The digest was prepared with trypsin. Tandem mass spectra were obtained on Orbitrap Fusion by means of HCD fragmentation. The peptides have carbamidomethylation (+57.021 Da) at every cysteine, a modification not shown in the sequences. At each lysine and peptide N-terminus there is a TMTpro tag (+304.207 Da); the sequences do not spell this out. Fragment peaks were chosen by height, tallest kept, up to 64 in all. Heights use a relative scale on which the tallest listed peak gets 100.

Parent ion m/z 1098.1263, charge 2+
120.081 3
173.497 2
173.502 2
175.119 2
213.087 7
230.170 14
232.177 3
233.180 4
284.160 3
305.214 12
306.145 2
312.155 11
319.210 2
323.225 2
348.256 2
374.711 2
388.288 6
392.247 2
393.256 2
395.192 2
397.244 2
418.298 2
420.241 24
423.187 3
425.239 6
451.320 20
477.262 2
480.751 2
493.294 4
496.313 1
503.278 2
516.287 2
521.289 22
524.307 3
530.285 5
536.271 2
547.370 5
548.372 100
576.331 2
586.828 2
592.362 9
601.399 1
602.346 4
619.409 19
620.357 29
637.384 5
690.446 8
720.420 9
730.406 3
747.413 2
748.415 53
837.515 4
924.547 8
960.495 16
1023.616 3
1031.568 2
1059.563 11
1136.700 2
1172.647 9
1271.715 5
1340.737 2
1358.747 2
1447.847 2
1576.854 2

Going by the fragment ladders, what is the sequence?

Precursor m/z = 1098.1263, charge = 2+, neutral mass = 2194.238 Da.

y ions read from the C-terminal end; the starting point is water plus a proton (19.018):
y1 451.320: +432.302 = K(+304.21)
y2 548.372: +97.052 = P
y3 619.409: +71.037 = A
y4 690.446: +71.037 = A
y5 837.515: +147.069 = F
y6 924.547: +87.032 = S
y7 1023.616: +99.069 = V
y8 1136.700: +113.084 = L/I
y? 1447.847: +311.147 = an unassigned stretch
The gap from the last y ion to the whole peptide (MH+) is 747.40, which corresponds to an unassigned stretch

b series | from N-terminus | start H+ (1.007):
b1 420.241: +419.234 = D with the terminal +304.21
b2 521.289: +101.048 = T
b3 620.357: +99.068 = V
b4 748.415: +128.058 = Q
b6 960.495: +212.080 = a gap that could be D + P
b7 1059.563: +99.068 = V
b8 1172.647: +113.084 = L/I
b9 1271.715: +99.068 = V
b10 1358.747: +87.032 = S
b12 1576.854: +218.107 = a gap that could be A + F
From: last b ion; to: whole peptide (MH+ - H2O); difference: 600.38 = an unassigned stretch

These steps get as far as DTVQ[212.080]VLVSFAAPK, leaving the gaps open. Leu and Ile weigh the same, so both are written L.

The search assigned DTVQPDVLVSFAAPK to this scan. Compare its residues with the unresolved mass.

The gap of 212.080 is PD, calculated 212.080.
The whole peptide comes to 2194.249 Da, against 2194.238 measured.

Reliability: 0.99
Annotation:
y1	451.320
y2	548.372
y3	619.409
y4	690.446
y5	837.515
y6	924.547
y7	1023.616
y8	1136.700
y11	1447.847
b1	420.241
b2	521.289
b3	620.357
b4	748.415
b6	960.495
b7	1059.563
b8	1172.647
b9	1271.715
b10	1358.747
b12	1576.854
y3-H2O	601.399
b2-H2O	503.278
b3-H2O	602.346
b4-H2O	730.406
b10-H2O	1340.737
a1	392.247
a2	493.294
a3	592.362
a4	720.420
a7	1031.568
int PD	213.087
int SFA	306.145
int PDV	312.155
int PDVL	425.239
int PDVLV	524.307
F immonium	120.081
cleaved tag	305.214